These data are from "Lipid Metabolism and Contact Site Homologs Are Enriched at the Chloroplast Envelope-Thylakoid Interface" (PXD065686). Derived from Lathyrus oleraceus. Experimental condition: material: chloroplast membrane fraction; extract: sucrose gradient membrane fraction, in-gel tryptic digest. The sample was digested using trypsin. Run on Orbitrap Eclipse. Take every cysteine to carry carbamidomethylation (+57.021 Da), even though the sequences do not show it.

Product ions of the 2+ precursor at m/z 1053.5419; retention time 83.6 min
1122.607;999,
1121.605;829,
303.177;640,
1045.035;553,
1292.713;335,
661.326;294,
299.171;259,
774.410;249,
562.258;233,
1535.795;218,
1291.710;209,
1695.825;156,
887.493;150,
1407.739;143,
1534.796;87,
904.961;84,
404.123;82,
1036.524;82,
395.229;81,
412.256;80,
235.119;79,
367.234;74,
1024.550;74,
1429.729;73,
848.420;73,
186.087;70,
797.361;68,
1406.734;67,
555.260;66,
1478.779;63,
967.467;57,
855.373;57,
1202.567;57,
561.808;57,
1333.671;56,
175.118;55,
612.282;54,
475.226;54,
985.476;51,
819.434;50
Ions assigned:
- 175.118: y1
- 303.177: y2
- 475.226: y4
- 562.258: y5
- 661.326: y6
- 774.410: y7
- 887.493: y8
- 1024.550: y9
- 1121.605: y10
- 1291.710: y12
- 1406.734: y13
- 1534.796: y15
- 186.087: b2
- 299.171: b3
- 412.256: b4
- 985.476: b10
- 395.229: b4-NH3
- 555.260: b5-NH3
- 612.282: b6-NH3
- 797.361: b8-H2O
- 855.373: b9-NH3
- 967.467: b10-H2O
- 1202.567: b12-NH3
- 1045.035: precursor-NH3++
- 235.119: PH internal
- 404.123: CGAD internal
- 1122.607: y10 iso1
Interpretation: QGLLCGADGLPHLIVSGDQR, probability 0.99
Modified residues: only the fixed ones
Calculated mass: 2105.0688 Da
Error: +0.2 ppm
Matched intensity: 79%
Bonds covered: 15 of 19
Observed mass: 2105.069 Da